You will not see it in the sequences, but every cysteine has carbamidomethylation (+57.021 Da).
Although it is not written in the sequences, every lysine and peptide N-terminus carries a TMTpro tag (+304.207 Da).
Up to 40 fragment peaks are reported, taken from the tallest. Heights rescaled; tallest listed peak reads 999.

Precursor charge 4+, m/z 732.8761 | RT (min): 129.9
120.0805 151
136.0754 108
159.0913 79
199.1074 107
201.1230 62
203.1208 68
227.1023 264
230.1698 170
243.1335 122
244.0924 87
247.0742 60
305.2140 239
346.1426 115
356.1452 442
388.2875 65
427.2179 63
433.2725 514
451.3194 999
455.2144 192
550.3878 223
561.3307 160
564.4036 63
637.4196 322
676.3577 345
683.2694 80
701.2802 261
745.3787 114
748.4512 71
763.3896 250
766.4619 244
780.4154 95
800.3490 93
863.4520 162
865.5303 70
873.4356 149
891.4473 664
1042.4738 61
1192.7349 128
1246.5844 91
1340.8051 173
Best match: QQDSQPEEVMDVLEMVESVK - 0.99
Modifications: only the fixed ones
Chemical formula: C112[13C]14H208N26[15N]4O44S2
Monoisotopic mass: 2927.4753 Da
Backbone bonds with an ion: 11 of 19
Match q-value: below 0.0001
Species: Mus musculus
Measured neutral mass: 2927.475 Da
Order not fixed by the main ion series: P6-E8, V9-M15
Annotated peaks: 199.1074 int. PE-CO, 227.1023 int. PE, 243.1335 int. LE, 244.0924 int. QD, 247.0742 int. MD, 305.2140 whole tag, 346.1426 int. VMD, 356.1452 int. PEE, 433.2725 b(1)+, 451.3194 y(1)+, 455.2144 int. PEEV, 550.3878 y(2)+, 561.3307 b(2)+, 637.4196 y(3)+, 676.3577 b(3)+, 701.2802 int. PEEVMD, 745.3787 b(4)-H2O+, 748.4512 y(4)-H2O+, 763.3896 b(4)+, 766.4619 y(4)+, 863.4520 a(5)+, 865.5303 y(5)+, 873.4356 b(5)-H2O+, 891.4473 b(5)+, 1246.5844 b(8)+

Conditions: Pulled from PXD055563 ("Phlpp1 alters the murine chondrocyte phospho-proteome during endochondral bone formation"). The analysed material came from Mus musculus. Conditions of this sample: material: chondrocytes; extract: total protein (unenriched); fraction: 05. Proteins were subjected to digestion with trypsin. Which instrument? Orbitrap Fusion Lumos.